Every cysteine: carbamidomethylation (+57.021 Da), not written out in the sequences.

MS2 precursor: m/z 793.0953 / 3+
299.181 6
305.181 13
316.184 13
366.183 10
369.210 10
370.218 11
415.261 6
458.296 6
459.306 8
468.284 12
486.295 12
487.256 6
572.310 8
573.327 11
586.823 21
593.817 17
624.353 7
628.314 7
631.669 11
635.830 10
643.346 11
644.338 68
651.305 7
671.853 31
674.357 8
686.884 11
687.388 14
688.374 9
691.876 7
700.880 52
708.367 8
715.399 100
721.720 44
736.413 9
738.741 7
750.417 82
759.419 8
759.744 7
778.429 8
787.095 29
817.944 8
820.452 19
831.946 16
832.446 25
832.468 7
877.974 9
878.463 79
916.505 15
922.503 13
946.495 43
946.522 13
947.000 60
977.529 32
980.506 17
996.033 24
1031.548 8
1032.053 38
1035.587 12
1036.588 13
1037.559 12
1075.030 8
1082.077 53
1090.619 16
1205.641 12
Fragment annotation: 305.181: y3+ +TGK, 715.399: y7+, 878.463: y8+ +Y, 977.529: y9+ +V, 1090.619: y10+ +L, 1205.641: y11+ +D, 671.853: y12++ +H, 820.452: y15++ +AIL, 877.974: y16++ +D, 946.495: y17++ +H, 996.033: y18++ +V, 1031.548: y19++ +A, 1082.077: y20++ +T, 721.720: y20+++, 759.419: y21+++ +L, 316.184: b3+ +TLT, 486.295: b5+ +AV, 922.503: b9+, 1035.587: b10+ +L, 586.823: b11++ +H, 644.338: b12++ +D, 700.880: b13++ +L, 750.417: b14++ +V, 831.946: b15++ +Y, 980.506: b18++ +PAE, 369.210: b4-H2O+, 468.284: b5-H2O+, 691.876: b13-H2O++, 458.296: a5+, 787.095: p-H2O+++, 832.446: b15++ iso1, 947.000: y17++ iso1, 1036.588: b10+ iso1
Potential peptides: {"TLTAVHDAILHDLVYPAEITGK": "99%"}
Formula: C108H173N27O33 | Calculated monoisotopic mass: 2376.2689 Da | Precursor mass error: -2.0 ppm | Explained intensity: 75% | Bonds covered: 16 of 21 | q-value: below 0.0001 | Observed mass: 2376.264 Da | Residues the ladder does not order: A8-I9, P16-E18, T20-K22

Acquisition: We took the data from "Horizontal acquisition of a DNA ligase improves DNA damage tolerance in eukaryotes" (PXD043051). The sample comes from Adineta vaga. Recorded for this sample: material: whole animal soluble protein extract. The peptides result from digestion with trypsin. What were the spectra measured on? timsTOF Pro.